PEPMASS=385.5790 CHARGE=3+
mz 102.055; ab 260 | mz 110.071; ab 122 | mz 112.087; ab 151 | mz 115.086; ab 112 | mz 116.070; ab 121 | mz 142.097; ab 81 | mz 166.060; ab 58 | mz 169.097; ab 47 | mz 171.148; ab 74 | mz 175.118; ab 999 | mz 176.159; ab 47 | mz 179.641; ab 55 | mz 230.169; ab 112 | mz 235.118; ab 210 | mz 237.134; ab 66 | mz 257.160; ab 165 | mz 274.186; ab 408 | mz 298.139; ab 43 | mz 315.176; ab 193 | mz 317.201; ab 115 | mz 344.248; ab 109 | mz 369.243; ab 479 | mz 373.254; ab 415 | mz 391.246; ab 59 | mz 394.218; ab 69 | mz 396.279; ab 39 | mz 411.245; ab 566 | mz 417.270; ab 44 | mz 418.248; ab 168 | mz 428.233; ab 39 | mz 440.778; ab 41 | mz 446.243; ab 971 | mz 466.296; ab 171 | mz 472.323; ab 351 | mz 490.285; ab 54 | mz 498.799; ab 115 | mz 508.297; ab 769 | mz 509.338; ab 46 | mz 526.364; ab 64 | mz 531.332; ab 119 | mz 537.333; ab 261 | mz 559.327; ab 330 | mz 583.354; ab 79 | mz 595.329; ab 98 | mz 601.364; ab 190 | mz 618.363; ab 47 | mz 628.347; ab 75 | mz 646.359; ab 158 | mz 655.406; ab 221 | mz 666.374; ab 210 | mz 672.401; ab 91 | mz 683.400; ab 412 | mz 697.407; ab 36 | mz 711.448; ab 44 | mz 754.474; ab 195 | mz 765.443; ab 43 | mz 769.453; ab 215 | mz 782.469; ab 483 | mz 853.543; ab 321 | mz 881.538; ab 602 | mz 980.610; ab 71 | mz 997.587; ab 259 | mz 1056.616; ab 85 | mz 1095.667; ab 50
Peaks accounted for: y1 175.118, y2 274.186, y3 373.254, y4 472.323, y5 601.364, y6 672.401, y7 769.453, b4 683.400, b5 782.469, b6 881.538, b7 980.610, y2-17 257.160, y5-18 583.354, b2-17 466.296, b3-17 537.333, b4-17 666.374, b5-17 765.443, a3 526.364, a4 655.406, a5 754.474, a6 853.543, internal-PA 169.097, internal-PAE 298.139, Imm-E 102.055, Imm-R-17 112.087, whole tag 230.169
Candidates, best first:
  [+229.1629]-RPAEVVVR, probability 99%
Modified residues: a TMT 6/10/11-plex tag on the N-terminus
Elemental formula: C48[13C]4H92N15[15N]O13
Calculated mass: 1153.7134 Da
Matched intensity: 52%
Bond coverage: 7 of 7
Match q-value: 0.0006
Neutral mass: 1153.715 Da
Stretches of unproven order: none

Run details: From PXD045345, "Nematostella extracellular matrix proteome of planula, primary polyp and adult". The sample derives from Nematostella vectensis. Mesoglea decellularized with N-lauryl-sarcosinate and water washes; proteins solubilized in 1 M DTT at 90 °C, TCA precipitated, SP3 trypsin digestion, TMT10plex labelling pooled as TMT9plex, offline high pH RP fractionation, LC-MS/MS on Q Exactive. Conditions of this sample: material: decellularized mesoglea (extracellular matrix). Digestion protease: trypsin. The peptides were measured on Q Exactive.